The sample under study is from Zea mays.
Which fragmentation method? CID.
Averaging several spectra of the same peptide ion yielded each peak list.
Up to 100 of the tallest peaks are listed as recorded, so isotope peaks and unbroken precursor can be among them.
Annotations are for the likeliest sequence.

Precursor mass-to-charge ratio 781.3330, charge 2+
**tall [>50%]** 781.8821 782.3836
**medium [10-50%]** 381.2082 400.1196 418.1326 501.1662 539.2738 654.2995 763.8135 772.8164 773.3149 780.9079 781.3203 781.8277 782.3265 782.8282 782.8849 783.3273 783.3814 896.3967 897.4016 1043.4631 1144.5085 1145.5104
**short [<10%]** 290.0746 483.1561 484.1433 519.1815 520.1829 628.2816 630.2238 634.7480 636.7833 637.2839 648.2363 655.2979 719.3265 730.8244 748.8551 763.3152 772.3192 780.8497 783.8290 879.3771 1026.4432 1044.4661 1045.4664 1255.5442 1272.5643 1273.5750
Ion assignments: 381.2082: y3, 539.2738: y5, 654.2995: y6, 896.3967: y8, 1043.4631: y9, 1144.5085: y10, 1272.5643: y11, 636.7833: y11^2+, 290.0746: b2, 418.1326: b3, 519.1815: b4, 879.3771: y8-17, 1026.4432: y9-17, 1255.5442: y11-17, 400.1196: b3-18, 501.1662: b4-18, 648.2363: b5-18, 772.3192: prec-18^2+, 781.3203: prec^2+, 520.1829: b4 13C, 637.2839: y11^2+ 13C, 655.2979: y6 13C, 772.8164: prec-18^2+ 13C, 773.3149: prec-18^2+ 13C2, 781.8277: prec^2+ 13C, 782.3265: prec^2+ 13C2, 782.8282: prec^2+ 13C3, 897.4016: y8 13C, 1044.4661: y9 13C, 1045.4664: y9 13C2, 1145.5104: y10 13C, 1273.5750: y11 13C
Hits:
* EC[Carbamidomethyl]QTFNQDGTSFK (high, 99%)
PTMs: carbamidomethylation on C2
Bonds covered: 7 of 12
Protein match: Phosphoethanolamine N-methyltransferase 1 (PEAMT1, A0A1D6NER6)
Order taken from the database: E1-C2, N6-Q7, G9-T10, S11-K13